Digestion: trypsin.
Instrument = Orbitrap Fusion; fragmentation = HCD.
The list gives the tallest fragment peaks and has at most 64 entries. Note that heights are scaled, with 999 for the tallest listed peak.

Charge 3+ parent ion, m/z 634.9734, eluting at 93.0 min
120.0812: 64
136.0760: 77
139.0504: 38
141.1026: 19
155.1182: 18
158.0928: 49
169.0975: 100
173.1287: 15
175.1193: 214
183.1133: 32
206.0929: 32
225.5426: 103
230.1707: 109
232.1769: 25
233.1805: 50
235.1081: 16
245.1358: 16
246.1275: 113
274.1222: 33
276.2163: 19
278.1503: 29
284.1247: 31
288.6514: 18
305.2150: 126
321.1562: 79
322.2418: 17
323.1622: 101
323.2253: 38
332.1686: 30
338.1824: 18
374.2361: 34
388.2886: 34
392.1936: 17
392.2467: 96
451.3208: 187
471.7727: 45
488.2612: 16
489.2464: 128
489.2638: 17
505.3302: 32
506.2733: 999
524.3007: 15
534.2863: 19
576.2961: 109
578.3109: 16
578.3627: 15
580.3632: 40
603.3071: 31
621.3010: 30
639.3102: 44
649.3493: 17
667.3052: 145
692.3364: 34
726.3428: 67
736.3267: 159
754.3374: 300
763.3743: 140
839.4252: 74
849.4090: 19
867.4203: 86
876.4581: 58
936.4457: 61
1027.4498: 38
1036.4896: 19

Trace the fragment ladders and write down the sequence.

A neutral mass of 1901.898 Da follows from the precursor at m/z 634.9734 with charge 3+.

Take water plus a proton (19.018) as the start and read the y series from the C-terminus:
y1 175.1193: +156.1015 = R
y2 338.1824: +163.0631 = Y
y4 506.2733: +168.0909 = maybe A + P; order not shown
y5 621.3010: +115.0277 = D
y6 692.3364: +71.0354 = A
y7 763.3743: +71.0379 = A
y8 876.4581: +113.0838 = L/I
y9 1036.4896: +160.0315 = C(+57.02)
Last y -> MH+ (whole peptide): 866.42 = residues not identified by this step

We read the b series from the N-terminus, starting from a proton (1.007):
b1 392.2467: +391.2394 = S with the terminal +304.21
b3 667.3052: +275.0585 = maybe C(+57.02) + D; order not shown
b4 754.3374: +87.0322 = S
b5 867.4203: +113.0829 = L/I
b6 1027.4498: +160.0295 = C(+57.02)

Reading, N- to C-terminus: (tmtpro)-S[275.0585 Da]SLC(cam)LAAD[168.0909 Da]YR (unresolved stretches are given as masses). I and L are not distinguished.

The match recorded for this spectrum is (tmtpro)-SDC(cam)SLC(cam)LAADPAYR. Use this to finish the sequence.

- DC(cam): calculated 275.058, observed 275.0585
- PA: calculated 168.090, observed 168.0909
Whole peptide: calculated 1901.894 Da, measured 1901.898.

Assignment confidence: 99%
Ions assigned: 175.1193 = y1+; 338.1824 = y2+; 506.2733 = y4+; 621.3010 = y5+; 692.3364 = y6+; 763.3743 = y7+; 876.4581 = y8+; 1036.4896 = y9+; 392.2467 = b1+; 667.3052 = b3+; 754.3374 = b4+; 867.4203 = b5+; 1027.4498 = b6+; 158.0928 = y1-NH3+; 321.1562 = y2-NH3+; 392.1936 = y3-NH3+; 488.2612 = y4-H2O+; 489.2464 = y4-NH3+; 489.2638 = b2-H2O+; 736.3267 = b4-H2O+; 849.4090 = b5-H2O+; 639.3102 = a3+; 726.3428 = a4+; 839.4252 = a5+; 141.1026 = internal-PA-CO; 169.0975 = internal-PA; 235.1081 = internal-AY; 246.1275 = internal-LC(cam)-CO; 274.1222 = internal-LC(cam); 284.1247 = internal-ADP; 136.0760 = imm(Y); 305.2150 = tag ion